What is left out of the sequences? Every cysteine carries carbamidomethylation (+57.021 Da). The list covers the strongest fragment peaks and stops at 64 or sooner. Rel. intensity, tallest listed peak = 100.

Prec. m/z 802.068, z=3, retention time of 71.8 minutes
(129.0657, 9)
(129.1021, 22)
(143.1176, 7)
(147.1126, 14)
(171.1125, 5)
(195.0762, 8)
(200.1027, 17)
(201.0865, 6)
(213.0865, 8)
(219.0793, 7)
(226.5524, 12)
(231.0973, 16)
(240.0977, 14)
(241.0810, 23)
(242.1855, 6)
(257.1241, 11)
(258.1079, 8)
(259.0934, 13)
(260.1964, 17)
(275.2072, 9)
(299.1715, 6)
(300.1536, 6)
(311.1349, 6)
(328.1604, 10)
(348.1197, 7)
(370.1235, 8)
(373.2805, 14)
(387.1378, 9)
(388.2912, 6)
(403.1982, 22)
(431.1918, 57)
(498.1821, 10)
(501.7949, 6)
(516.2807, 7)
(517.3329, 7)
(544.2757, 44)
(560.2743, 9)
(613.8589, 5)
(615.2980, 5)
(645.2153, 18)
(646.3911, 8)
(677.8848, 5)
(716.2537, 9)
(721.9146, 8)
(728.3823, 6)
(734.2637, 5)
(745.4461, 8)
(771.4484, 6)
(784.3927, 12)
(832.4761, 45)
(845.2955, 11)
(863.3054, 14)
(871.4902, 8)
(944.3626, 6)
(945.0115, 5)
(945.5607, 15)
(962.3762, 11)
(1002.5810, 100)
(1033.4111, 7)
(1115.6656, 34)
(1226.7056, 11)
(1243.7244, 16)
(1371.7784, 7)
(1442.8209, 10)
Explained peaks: 147.1126 is y1 +K, 275.2072 is y2 +K, 388.2912 is y3 +L, 517.3329 is y4 +E, 745.4461 is y6 +VE, 832.4761 is y7 +S, 945.5607 is y8 +I, 1002.5810 is y9 +G, 501.7949 is y9(2+), 1115.6656 is y10 +I, 1243.7244 is y11 +Q, 1371.7784 is y12 +Q, 1442.8209 is y13 +A, 721.9146 is y13(2+), 771.4484 is y14(2+) +V, 871.4902 is y16(2+) +AE, 945.0115 is y17(2+) +M(+15.99), 259.0934 is b2 +EE, 734.2637 is b6, 863.3054 is b7 +E, 962.3762 is b8 +V, 1033.4111 is b9 +A, 129.1021 is y1-H2O, 1226.7056 is y11-NH3, 613.8589 is y11-NH3(2+), 677.8848 is y12-NH3(2+), 241.0810 is b2-H2O, 370.1235 is b3-H2O, 498.1821 is b4-H2O, 645.2153 is b5-H2O, 716.2537 is b6-H2O, 845.2955 is b7-H2O, 944.3626 is b8-H2O, 231.0973 is a2, 143.1176 is int VA-CO, 171.1125 is int VA, 200.1027 is int AQ, 201.0865 is int AE, 219.0793 is int M(+15.99)A, 240.0977 is int EQ-H2O, 242.1855 is int LK, 257.1241 is int QQ, 258.1079 is int EQ, 299.1715 is int VAQ, 300.1536 is int AEV, 328.1604 is int AQQ, 348.1197 is int M(+15.99)AE
Peptide: EEEQM(+15.99)AEVAQQIGISVEELKK - 99%
Modifications: oxidation on M5
Matched intensity: 71%
Backbone bonds with an ion: 17 of 20
Source protein: Pyruvate, phosphate dikinase (Ferpe_0884, H9UBV4)
Protein positions: 636-656
Species: Fervidobacterium pennivorans
Termini: one end was not made by the enzyme
Stretches of unproven order: E3-Q4, V16-E17

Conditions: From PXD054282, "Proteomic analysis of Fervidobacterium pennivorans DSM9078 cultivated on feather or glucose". Sample species: Fervidobacterium pennivorans DSM 9078. Conditions of this sample: strain: DSM 9078; genome: CP003260. Proteins were cut into peptides with trypsin. Acquisition was done on Orbitrap Exploris 480.